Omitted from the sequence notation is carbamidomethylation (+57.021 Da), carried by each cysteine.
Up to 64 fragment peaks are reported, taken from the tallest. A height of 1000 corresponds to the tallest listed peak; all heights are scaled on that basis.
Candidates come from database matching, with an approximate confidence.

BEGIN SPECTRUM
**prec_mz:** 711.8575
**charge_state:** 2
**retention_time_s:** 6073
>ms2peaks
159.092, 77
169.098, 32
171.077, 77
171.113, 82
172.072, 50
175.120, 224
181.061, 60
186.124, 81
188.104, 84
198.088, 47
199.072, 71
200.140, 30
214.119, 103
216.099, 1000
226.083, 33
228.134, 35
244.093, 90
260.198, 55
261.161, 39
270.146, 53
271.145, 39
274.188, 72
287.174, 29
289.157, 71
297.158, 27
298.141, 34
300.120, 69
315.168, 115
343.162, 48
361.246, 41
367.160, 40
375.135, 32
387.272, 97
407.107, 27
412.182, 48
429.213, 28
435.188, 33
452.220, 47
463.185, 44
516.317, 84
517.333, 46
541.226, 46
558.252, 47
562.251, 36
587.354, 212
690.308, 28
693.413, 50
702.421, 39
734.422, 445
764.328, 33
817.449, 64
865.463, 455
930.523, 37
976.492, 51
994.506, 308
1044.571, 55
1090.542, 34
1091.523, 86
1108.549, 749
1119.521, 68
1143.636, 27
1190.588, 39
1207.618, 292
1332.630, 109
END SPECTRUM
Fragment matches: 175.120 -> y1 +R; 274.188 -> y2 +V; 387.272 -> y3 +I; 516.317 -> y4 +E; 587.354 -> y5 +A; 734.422 -> y6 +F; 865.463 -> y7 +M; 994.506 -> y8 +E; 1108.549 -> y9 +N; 1207.618 -> y10 +V; 216.099 -> b2 +TN; 315.168 -> b3 +V; 429.213 -> b4 +N; 558.252 -> b5 +E; 976.492 -> y8-H2O; 1090.542 -> y9-H2O; 1091.523 -> y9-NH3; 1190.588 -> y10-NH3; 198.088 -> b2-H2O; 199.072 -> b2-NH3; 297.158 -> b3-H2O; 298.141 -> b3-NH3; 412.182 -> b4-NH3; 541.226 -> b5-NH3; 188.104 -> a2; 287.174 -> a3; 186.124 -> NV-CO internal; 214.119 -> NV internal; 226.083 -> NE-H2O internal; 244.093 -> NE internal; 343.162 -> VNE internal; 375.135 -> NEM internal
Interpretation: TNVNEMFAEIVR
Estimated confidence: 99%
Mods: none; Formula: C61H99N17O20S; Calculated mass: 1421.6973 Da; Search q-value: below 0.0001; Protein: small monomeric GTPase (Q2F5M0); Measured neutral mass: 1421.700 Da; Order not shown by the fragments: T1-N2

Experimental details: The origin of the sample is Bombyx mori. Recorded for this sample: material: whole animal; time: pupa, day 3 post-pupation; stage: pupa. For digestion, trypsin was used. Instrument: Orbitrap Exploris 480 (fragmentation by HCD).